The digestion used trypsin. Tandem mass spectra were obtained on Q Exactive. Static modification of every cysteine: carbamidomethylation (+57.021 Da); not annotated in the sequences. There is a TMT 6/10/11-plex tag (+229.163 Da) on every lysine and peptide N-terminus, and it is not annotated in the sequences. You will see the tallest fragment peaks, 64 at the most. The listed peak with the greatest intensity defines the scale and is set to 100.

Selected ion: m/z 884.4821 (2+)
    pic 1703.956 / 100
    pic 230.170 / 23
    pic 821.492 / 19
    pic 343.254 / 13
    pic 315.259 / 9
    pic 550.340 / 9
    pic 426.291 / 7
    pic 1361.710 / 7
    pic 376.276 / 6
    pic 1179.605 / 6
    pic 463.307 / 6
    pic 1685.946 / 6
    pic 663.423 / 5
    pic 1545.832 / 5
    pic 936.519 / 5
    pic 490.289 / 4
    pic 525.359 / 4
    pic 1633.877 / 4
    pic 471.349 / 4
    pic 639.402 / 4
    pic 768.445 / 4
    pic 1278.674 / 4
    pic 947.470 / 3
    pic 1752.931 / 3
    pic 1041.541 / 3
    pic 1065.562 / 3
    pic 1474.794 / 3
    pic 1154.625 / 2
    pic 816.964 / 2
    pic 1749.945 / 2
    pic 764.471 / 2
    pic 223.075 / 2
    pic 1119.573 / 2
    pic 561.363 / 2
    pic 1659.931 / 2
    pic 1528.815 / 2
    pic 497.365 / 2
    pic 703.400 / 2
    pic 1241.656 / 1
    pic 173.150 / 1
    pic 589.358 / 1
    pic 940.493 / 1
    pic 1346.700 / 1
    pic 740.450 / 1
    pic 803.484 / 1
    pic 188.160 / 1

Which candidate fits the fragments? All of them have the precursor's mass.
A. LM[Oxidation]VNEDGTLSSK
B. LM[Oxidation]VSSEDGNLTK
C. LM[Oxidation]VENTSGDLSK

Result: A, LM[Oxidation]VNEDGTLSSK. Matched b and y ions: 15 for A, 6 for B and 8 for C.

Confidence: high
Peak annotations: 230.17 is intact tag, 821.49 is y6, 343.25 is b1, 315.26 is a1, 550.34 is y3, 426.29 is b2-CH4SO, 1361.71 is y11-CH4SO, 376.28 is y1, 1179.61 is y9, 463.31 is y2, 663.42 is y4, 936.52 is y7, 490.29 is b2, 525.36 is b3-CH4SO, 639.40 is b4-CH4SO, 768.45 is b5-CH4SO, 1278.67 is y10, 947.47 is b6, 1041.54 is b8-CH4SO, 1065.56 is y8, 1154.63 is b9-CH4SO, 764.47 is y5, 561.36 is a3, 703.40 is b4, 1241.66 is b10-CH4SO, 589.36 is b3, 940.49 is b7-CH4SO, 803.48 is y6-H2O